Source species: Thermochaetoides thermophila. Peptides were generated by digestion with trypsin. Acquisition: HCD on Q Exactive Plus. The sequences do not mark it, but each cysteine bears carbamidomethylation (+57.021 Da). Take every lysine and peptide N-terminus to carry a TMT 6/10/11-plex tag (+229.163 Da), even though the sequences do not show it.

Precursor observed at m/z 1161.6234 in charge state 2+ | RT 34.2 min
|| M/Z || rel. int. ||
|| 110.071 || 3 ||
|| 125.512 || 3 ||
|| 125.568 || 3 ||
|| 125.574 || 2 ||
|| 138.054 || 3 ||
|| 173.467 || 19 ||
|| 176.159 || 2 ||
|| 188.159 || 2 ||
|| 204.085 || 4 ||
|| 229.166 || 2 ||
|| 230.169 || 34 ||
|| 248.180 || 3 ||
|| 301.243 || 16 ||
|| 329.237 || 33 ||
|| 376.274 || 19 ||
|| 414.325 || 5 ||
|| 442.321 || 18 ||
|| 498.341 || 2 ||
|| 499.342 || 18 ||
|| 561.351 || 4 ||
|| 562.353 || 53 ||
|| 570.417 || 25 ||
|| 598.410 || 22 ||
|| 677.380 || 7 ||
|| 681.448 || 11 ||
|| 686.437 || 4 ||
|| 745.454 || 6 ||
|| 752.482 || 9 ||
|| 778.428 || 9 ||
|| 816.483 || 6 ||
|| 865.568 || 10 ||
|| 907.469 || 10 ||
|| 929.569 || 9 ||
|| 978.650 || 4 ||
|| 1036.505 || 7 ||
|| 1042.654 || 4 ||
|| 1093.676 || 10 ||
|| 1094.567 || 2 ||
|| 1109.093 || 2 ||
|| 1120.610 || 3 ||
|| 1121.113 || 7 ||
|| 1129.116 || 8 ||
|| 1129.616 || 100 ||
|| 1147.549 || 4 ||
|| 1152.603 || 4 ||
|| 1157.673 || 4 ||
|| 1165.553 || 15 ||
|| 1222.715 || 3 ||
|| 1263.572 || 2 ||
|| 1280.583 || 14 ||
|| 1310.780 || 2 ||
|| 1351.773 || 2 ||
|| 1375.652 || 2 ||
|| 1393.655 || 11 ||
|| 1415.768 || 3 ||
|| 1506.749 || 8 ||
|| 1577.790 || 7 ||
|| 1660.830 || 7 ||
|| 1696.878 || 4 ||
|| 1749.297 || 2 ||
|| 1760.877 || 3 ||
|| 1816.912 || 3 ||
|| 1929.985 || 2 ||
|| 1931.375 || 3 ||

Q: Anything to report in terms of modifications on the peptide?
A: Yes - oxidation on M5.

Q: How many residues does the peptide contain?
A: Its length is 16 residues.

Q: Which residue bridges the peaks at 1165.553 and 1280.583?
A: It works out to 115.030, which fits aspartate (D) (residue mass 115.027).

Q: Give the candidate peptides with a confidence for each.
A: VLGVM(+15.99)ALLDEEETDWK - very likely

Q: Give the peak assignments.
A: cleaved tag 230.17 | a1 301.24 | b1 329.24 | y1 376.27 | a2 414.33 | b2 442.32 | b3 499.34 | y2 562.35 | a4 570.42 | b4 598.41 | y3 677.38 | b5-CH4SO 681.45 | b6-CH4SO 752.48 | y4 778.43 | b6 816.48 | b7-CH4SO 865.57 | y5 907.47 | b7 929.57 | b8-CH4SO 978.65 | y6 1036.51 | b8 1042.65 | b9-CH4SO 1093.68 | precursor-CH4SO^2 1129.62 | y7-H2O 1147.55 | precursor-H2O^2 1152.60 | b9 1157.67 | y7 1165.55 | b10-CH4SO 1222.72 | y8 1280.58 | y9-H2O 1375.65 | y9 1393.66 | b11 1415.77 | y10 1506.75 | y11 1577.79 | y12-CH4SO 1660.83 | b14-CH4SO 1696.88 | b14 1760.88 | y14-CH4SO 1816.91 | y15-CH4SO 1929.99

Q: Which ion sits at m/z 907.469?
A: The signal at m/z 907.469 is annotated y5: the last 5 residues (ETDWK), charge 1+.

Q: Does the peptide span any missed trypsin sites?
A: No site was missed.